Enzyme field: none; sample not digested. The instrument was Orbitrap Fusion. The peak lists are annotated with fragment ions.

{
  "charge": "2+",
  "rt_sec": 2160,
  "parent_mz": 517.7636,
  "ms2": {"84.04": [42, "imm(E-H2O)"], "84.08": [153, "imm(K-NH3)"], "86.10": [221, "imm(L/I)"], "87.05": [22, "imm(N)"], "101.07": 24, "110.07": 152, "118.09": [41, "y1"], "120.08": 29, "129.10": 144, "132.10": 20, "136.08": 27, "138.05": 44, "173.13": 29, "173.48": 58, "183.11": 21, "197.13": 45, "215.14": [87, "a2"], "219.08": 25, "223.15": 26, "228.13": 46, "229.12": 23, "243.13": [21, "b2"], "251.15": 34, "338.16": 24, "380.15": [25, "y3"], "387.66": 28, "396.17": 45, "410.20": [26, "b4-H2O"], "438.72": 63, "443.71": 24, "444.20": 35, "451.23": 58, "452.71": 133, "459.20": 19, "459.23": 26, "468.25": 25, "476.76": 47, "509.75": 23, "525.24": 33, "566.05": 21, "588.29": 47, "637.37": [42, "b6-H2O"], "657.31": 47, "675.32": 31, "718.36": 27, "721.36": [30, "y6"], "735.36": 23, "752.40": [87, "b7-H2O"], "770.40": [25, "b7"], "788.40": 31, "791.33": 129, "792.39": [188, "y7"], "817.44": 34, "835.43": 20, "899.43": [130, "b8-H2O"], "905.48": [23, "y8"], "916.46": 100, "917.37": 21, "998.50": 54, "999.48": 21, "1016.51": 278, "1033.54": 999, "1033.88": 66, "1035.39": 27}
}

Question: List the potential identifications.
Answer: ELANKVDM(+15.99)V - near certain